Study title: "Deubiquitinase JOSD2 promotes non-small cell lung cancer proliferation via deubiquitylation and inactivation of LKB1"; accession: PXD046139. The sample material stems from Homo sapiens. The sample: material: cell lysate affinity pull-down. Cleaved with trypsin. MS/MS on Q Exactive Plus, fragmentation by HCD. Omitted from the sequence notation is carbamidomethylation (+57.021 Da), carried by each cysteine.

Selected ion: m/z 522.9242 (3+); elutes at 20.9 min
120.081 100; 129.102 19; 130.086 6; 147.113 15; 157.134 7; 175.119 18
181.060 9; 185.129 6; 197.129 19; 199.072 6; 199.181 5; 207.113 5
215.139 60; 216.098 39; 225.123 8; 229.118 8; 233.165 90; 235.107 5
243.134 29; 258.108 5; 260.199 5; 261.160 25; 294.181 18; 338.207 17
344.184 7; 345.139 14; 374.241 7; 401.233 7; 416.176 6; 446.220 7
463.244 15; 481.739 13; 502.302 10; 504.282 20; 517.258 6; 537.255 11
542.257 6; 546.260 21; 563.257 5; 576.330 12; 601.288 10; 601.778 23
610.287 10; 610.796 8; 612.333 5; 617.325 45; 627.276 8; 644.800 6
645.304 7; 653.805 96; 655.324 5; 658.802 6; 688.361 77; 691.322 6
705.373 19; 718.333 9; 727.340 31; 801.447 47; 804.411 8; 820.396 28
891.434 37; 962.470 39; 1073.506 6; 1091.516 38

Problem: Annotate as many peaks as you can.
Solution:
m/z 120.081: Imm-F
m/z 175.119: y1
m/z 207.113: FS-28 internal
m/z 215.139: EI-28 internal
m/z 216.098: SQ internal
m/z 225.123: EI-18 internal
m/z 233.165: a2
m/z 235.107: FS internal
m/z 243.134: EI internal
m/z 258.108: QE internal
m/z 261.160: b2
m/z 344.184: y5-18^2
m/z 345.139: SQE internal
m/z 416.176: SQEA internal
m/z 446.220: y7^2
m/z 463.244: y3
m/z 481.739: y8^2
m/z 537.255: y9-18^2
m/z 546.260: y9^2
m/z 576.330: y4
m/z 601.288: y10-18^2
m/z 601.778: y10-17^2
m/z 610.287: y10^2
m/z 644.800: y11-18^2
m/z 645.304: y11-18^2 isotope
m/z 653.805: y11^2
m/z 705.373: y5
m/z 718.333: y12-18^2
m/z 727.340: y12^2
m/z 820.396: y6
m/z 891.434: y7
m/z 962.470: y8
m/z 1073.506: y9-18
m/z 1091.516: y9

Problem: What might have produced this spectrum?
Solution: LFSQEAADEICKR - 0.99

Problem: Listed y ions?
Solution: y1, y3, y4, y5, y6, y7, y8, y9, y10, y11 and y12.

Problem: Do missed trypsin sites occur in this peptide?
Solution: 1, located after K12.

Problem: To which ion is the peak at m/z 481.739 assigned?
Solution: m/z 481.739 is labelled y8^2, which refers to the last 8 residues (AADEICKR), charge 2+.